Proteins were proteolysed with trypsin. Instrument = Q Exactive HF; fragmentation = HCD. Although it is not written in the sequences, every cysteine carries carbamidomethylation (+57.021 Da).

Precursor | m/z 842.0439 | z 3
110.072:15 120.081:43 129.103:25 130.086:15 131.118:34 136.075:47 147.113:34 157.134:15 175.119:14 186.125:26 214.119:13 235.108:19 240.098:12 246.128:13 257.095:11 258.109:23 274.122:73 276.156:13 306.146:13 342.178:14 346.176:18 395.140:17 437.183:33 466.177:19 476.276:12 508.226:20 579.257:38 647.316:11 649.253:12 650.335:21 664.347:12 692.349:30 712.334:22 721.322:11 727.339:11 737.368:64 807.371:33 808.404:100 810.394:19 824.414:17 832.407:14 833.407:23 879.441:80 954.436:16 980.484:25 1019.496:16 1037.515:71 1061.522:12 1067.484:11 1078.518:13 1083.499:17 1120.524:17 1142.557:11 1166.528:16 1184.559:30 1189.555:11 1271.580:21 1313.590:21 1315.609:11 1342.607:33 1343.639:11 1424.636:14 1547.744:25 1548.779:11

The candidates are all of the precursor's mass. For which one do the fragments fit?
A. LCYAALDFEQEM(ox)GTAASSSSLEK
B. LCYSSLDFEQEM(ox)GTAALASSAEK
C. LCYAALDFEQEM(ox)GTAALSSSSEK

Answer: A

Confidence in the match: secure
Marked peaks:
mz,ion
808.404,y8
879.441,y9
274.122,b2
1037.515,y11
737.368,y7
136.075,imm(Y)
120.081,imm(F)
579.257,b5
147.113,y1
807.371,b7
437.183,b3
1184.559,y12
692.349,b6
129.103,y1-H2O
980.484,y10
258.109,int. EQ
712.334,y14-H2O(2+)
650.335,y6
1313.590,y13
508.226,b4
466.177,int. CYAA
235.108,int. YA
395.140,int. CYA
1083.499,b9
954.436,b8
1019.496,y11-H2O
1166.528,y12-H2O
130.086,y1-NH3
1424.636,y14-NH3
276.156,y2
306.146,int. YAA
246.128,a2
664.347,a6
476.276,y4
240.098,int. EQ-H2O
721.322,y14(2+)